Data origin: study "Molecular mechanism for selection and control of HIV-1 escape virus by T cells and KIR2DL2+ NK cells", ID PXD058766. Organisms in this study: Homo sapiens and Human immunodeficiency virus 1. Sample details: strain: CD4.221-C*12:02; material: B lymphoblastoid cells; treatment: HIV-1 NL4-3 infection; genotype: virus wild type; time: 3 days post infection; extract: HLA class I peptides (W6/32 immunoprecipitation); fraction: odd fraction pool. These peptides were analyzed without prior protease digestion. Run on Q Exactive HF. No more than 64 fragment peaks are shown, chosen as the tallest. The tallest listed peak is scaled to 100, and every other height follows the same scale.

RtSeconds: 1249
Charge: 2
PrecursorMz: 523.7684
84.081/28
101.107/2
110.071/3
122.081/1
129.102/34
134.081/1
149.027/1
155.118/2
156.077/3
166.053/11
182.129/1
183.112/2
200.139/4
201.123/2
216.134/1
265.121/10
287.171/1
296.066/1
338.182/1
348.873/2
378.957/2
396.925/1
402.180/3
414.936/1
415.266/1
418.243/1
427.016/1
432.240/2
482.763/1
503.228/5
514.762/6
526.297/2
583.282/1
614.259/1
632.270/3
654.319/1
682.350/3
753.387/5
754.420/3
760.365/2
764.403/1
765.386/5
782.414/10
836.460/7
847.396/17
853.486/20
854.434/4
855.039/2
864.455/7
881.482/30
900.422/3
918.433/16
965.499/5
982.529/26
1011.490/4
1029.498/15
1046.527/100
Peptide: KASKETHVM(+15.99) (confidence 99%)
PTMs: oxidation on M9
Formula: C43H75N13O15S
Precursor error: -0.4 ppm
Protein: Proteasome activator complex subunit 2 (PSME2, Q9UL46)
Protein positions: 177-185
Species: Homo sapiens
Neutral mass: 1045.522 Da
Peaks accounted for:
1046.527 parent
881.482 b8
84.081 Imm-K-NH3
853.486 a8
847.396 y7
918.433 y8
166.053 y1
265.121 y2
782.414 b7
864.455 b8-NH3
514.762 parent-H2O 2+
503.228 y4
765.386 b7-NH3
200.139 b2
854.434 y8-CH4SO
632.270 y5
402.180 y3
754.420 a7
110.071 Imm-H
900.422 y8-H2O
201.123 y2-CH4SO
432.240 b8-H2O 2+
101.107 a1
183.112 b2-NH3
760.365 y6
526.297 b5-H2O
338.182 y3-CH4SO
415.266 b4
182.129 b2-H2O
287.171 b3
764.403 b7-H2O
614.259 y5-H2O